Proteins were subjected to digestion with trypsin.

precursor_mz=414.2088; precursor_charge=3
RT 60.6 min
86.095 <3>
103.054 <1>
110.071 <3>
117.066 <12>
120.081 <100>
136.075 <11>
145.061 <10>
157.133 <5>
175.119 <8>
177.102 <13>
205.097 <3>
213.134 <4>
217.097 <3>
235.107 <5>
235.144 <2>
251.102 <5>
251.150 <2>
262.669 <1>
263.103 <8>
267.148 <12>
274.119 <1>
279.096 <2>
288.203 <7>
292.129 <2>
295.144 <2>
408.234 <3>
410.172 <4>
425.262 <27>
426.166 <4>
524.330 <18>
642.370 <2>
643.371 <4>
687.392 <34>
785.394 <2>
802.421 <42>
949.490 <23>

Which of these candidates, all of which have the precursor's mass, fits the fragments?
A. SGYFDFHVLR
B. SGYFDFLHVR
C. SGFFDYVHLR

Answer: C, SGFFDYVHLR. Matched b and y ions: 5 for A, 4 for B and 11 for C.

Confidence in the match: 0.99
Fragment ions: 120.081 = Imm-F | 802.421 = y6 | 687.392 = y5 | 425.262 = y3 | 949.490 = y7 | 524.330 = y4 | 177.102 = GF-CO internal | 117.066 = a2 | 267.148 = FF-CO internal | 136.075 = Imm-Y | 145.061 = b2 | 175.119 = y1 | 263.103 = FD internal | 288.203 = y2 | 235.107 = FD-CO internal | 251.102 = DY-CO internal | 410.172 = FFD internal | 213.134 = y3++ | 426.166 = FDY internal | 86.095 = Imm-L/I | 110.071 = Imm-H | 408.234 = y3-NH3 | 205.097 = GF internal | 279.096 = DY internal | 785.394 = y6-NH3 | 295.144 = FF internal | 251.150 = HL internal | 292.129 = b3 | 262.669 = y4++ | 274.119 = b3-H2O